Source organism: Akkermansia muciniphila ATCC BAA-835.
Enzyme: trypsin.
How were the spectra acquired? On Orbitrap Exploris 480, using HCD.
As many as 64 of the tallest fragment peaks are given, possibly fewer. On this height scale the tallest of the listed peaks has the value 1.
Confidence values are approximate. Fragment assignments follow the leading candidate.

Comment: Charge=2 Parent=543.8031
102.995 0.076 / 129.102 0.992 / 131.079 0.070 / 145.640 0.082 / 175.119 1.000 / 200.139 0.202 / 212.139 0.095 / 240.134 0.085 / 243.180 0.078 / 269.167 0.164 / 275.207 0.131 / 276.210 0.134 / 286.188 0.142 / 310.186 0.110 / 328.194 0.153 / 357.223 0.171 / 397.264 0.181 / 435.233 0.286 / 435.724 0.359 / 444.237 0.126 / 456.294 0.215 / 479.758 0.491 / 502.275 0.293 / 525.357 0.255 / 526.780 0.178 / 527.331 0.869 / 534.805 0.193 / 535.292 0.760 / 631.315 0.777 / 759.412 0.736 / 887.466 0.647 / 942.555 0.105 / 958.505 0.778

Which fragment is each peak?
y1 = 175.12; y8 = 958.51; y5 = 631.32; parent-NH3^2 = 535.29; y6 = 759.41; y7 = 887.47; y8^2 = 479.76; y7-NH3^2 = 435.72; y4 = 502.28; y7-H2O^2 = 435.23; b4 = 456.29; b2 = 200.14; parent-H2O^2 = 534.81; b3 = 328.19; y7^2 = 444.24; b3-H2O = 310.19

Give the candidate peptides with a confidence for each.
KAQKEQQAR (confidence 99%)

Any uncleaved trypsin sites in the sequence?
2, C-terminal to K1 and K4.